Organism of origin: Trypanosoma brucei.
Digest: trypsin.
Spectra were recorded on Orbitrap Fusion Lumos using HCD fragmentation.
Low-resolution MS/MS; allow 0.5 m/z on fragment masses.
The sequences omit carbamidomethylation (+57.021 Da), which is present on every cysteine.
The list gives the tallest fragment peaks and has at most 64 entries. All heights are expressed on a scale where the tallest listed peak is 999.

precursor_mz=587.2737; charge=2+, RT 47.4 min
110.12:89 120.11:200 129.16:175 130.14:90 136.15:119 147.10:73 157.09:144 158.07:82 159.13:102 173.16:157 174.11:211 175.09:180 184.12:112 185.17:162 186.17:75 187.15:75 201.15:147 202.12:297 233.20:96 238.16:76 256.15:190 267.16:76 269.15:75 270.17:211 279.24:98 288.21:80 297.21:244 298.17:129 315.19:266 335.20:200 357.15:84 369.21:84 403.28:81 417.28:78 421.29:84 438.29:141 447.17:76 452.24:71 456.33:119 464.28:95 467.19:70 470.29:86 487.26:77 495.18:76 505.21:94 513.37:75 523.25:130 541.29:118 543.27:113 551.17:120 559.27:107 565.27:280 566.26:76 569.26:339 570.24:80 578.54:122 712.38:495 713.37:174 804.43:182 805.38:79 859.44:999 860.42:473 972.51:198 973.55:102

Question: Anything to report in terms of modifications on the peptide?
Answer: No.

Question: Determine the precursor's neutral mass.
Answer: 1172.533 Da. Working: subtract the proton mass 1.00728 from the m/z, then multiply by 2.

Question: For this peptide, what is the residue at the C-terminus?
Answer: R = arginine.

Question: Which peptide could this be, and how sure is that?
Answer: NSIFFTECR
Posterior probability: 99%

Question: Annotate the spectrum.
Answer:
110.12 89 n/a
120.11 200 imm F
129.16 175 n/a
130.14 90 n/a
136.15 119 n/a
147.10 73 n/a
157.09 144 y1-H2O
158.07 82 n/a
159.13 102 n/a
173.16 157 n/a
174.11 211 a2
175.09 180 n/a
184.12 112 b2-H2O
185.17 162 b2-NH3
186.17 75 n/a
187.15 75 n/a
201.15 147 n/a
202.12 297 b2
233.20 96 n/a
238.16 76 n/a
256.15 190 n/a
267.16 76 n/a
269.15 75 n/a
270.17 211 n/a
279.24 98 n/a
288.21 80 n/a
297.21 244 b3-H2O
298.17 129 n/a
315.19 266 b3
335.20 200 y2
357.15 84 n/a
369.21 84 n/a
403.28 81 n/a
417.28 78 n/a
421.29 84 n/a
438.29 141 n/a
447.17 76 y3-NH3
452.24 71 n/a
456.33 119 n/a
464.28 95 y3
467.19 70 n/a
470.29 86 n/a
487.26 77 n/a
495.18 76 n/a
505.21 94 n/a
513.37 75 n/a
523.25 130 n/a
541.29 118 n/a
543.27 113 n/a
551.17 120 n/a
559.27 107 n/a
565.27 280 y4
566.26 76 y4 iso1
569.26 339 n/a
570.24 80 n/a
578.54 122 precursor-H2O++
712.38 495 y5
713.37 174 y5 iso1
804.43 182 n/a
805.38 79 n/a
859.44 999 y6
860.42 473 y6 iso1
972.51 198 y7
973.55 102 y7 iso1